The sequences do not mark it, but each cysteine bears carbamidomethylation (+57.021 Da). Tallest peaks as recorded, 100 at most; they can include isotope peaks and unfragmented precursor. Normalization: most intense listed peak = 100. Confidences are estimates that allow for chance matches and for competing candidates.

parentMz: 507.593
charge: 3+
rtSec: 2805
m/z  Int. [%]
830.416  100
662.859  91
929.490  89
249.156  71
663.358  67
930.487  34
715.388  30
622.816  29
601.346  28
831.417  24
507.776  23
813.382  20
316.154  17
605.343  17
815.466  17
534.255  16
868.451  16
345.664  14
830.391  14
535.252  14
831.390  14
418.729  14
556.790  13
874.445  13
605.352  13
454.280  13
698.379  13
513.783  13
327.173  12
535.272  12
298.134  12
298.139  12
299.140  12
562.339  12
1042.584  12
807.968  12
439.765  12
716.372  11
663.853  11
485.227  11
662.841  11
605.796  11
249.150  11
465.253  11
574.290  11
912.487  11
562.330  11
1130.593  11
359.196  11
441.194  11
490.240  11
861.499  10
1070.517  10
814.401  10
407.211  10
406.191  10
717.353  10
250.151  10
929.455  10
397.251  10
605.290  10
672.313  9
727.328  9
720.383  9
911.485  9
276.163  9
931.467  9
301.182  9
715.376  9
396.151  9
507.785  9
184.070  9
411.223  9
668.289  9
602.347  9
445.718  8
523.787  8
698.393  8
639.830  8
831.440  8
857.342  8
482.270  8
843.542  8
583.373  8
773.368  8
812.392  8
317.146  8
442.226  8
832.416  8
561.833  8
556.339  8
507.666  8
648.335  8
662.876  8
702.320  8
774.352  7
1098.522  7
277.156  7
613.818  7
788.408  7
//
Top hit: YIDSIVDNFGIHK (99%)
PTMs: none
Bonds covered: 8 of 12
Taxon: Candidatus Lokiarchaeum
Observed mass: 1519.757 Da
Peaks accounted for:
mz,ion
397.251,y3
454.280,y4
601.346,y5
301.182,y5++
715.388,y6
830.416,y7
929.490,y8
465.253,y8++
1042.584,y9
622.816,y11++
277.156,b2
812.392,y7-H2O
813.382,y7-NH3
911.485,y8-H2O
556.790,y10-NH3++
613.818,y11-H2O++
574.290,b5-H2O
249.156,a2
602.347,y5 iso1
831.417,y7 iso1
832.416,y7 iso2
930.487,y8 iso1

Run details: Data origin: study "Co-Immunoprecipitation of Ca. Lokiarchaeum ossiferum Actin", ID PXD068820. The sample material stems from Candidatus Lokiarchaeum ossiferum. Conditions of this sample: material: formaldehyde-crosslinked cell lysate; treatment: anti-Lokiactin antibody pull-down; extract: immunoprecipitation, on-bead digest. Protease: trypsin. Spectra were acquired on timsTOF HT.